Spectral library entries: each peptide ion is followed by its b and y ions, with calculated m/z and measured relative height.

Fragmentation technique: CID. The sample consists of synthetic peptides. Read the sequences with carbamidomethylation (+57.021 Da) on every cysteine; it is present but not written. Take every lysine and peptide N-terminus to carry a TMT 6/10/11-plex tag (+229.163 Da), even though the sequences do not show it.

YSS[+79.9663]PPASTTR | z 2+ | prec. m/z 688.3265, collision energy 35
393.234 ... 30 <b1>
464.246 ... 10 <y4>
480.266 ... 10 <b2>
632.336 ... 20 <y6>
647.264 ... 30 <b3>
729.389 ... 999 <y7>
912.407 ... 10 <b6>

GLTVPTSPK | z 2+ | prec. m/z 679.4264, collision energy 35
287.192 ... 50 <b1>
376.276 ... 60 <y1>
400.276 ... 100 <b2>
473.328 ... 360 <y2>
501.323 ... 380 <b3>
560.361 ... 90 <y3>
600.392 ... 599 <b4>
661.408 ... 50 <y4>
758.461 ... 999 <y5>
798.492 ... 40 <b6>
857.529 ... 120 <y6>
885.524 ... 90 <b7>
958.577 ... 100 <y7>
1071.661 ... 20 <y8>

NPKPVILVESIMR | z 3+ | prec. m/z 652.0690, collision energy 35
306.159 ... 20 <y2>
344.213 ... 270 <b1>
399.766 ... 350 <b3 2+>
419.243 ... 10 <y3>
441.266 ... 10 <b2>
448.292 ... 20 <b4 2+>
497.826 ... 350 <b5 2+>
506.276 ... 270 <y4>
530.315 ... 10 <y9 2+>
554.368 ... 529 <b6 2+>
578.842 ... 20 <y10 2+>
610.910 ... 609 <b7 2+>
635.318 ... 140 <y5>
660.444 ... 200 <b8 2+>
724.966 ... 470 <b9 2+>
734.387 ... 150 <y6>
757.471 ... 40 <y11 2+>
768.482 ... 300 <b10 2+>
798.524 ... 40 <b3>
805.997 ... 999 <y12 2+>
825.024 ... 10 <b11 2+>
847.471 ... 240 <y7>
890.544 ... 100 <b12 2+>
960.555 ... 140 <y8>
994.645 ... 10 <b5>
1059.623 ... 20 <y9>
1107.729 ... 20 <b6>
1156.676 ... 340 <y10>

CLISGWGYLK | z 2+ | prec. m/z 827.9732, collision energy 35
376.276 ... 310 <y1>
390.201 ... 380 <b1>
476.776 ... 20 <y6 2+>
489.360 ... 180 <y2>
503.285 ... 529 <b2>
616.369 ... 549 <b3>
652.423 ... 130 <y3>
703.401 ... 300 <b4>
709.445 ... 549 <y4>
760.422 ... 220 <b5>
895.524 ... 240 <y5>
946.502 ... 260 <b6>
952.545 ... 450 <y6>
1003.523 ... 180 <b7>
1039.577 ... 999 <y7>
1152.661 ... 370 <y8>
1166.587 ... 220 <b8>
1265.745 ... 220 <y9>
1279.671 ... 200 <b9>

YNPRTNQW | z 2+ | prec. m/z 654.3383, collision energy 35
205.097 ... 10 <y1>
333.156 ... 20 <y2>
380.719 ... 150 <b4 2+>
393.234 ... 280 <b1>
401.204 ... 10 <y6 2+>
431.243 ... 50 <b5 2+>
447.199 ... 20 <y3>
458.225 ... 30 <y7 2+>
488.264 ... 260 <b6 2+>
507.276 ... 699 <b2>
548.246 ... 20 <y4>
552.293 ... 999 <b7 2+>
604.329 ... 50 <b3>
704.347 ... 20 <y5>
760.430 ... 70 <b4>
801.400 ... 460 <y6>
861.478 ... 10 <b5>
915.443 ... 390 <y7>
975.521 ... 40 <b6>
1103.579 ... 40 <b7>

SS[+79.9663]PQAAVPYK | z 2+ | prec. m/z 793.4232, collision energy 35
317.202 ... 20 <b1>
376.276 ... 70 <y1>
484.201 ... 130 <b2>
539.339 ... 10 <y2>
635.326 ... 20 <y9 2+>
636.392 ... 709 <y3>
709.312 ... 50 <b4>
735.460 ... 999 <y4>
780.349 ... 50 <b5>
806.497 ... 90 <y5>
851.386 ... 110 <b6>
877.534 ... 70 <y6>
950.455 ... 280 <b7>
1102.646 ... 689 <y8>
1210.571 ... 20 <b9>

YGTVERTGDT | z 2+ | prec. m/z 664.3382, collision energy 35
393.162 ... 20 <y4>
468.225 ... 40 <y9 2+>
518.785 ... 10 <b7 2+>
547.296 ... 20 <b8 2+>
549.263 ... 40 <y5>
551.303 ... 10 <b3>
604.809 ... 999 <b9 2+>
779.414 ... 70 <b5>
935.515 ... 40 <b6>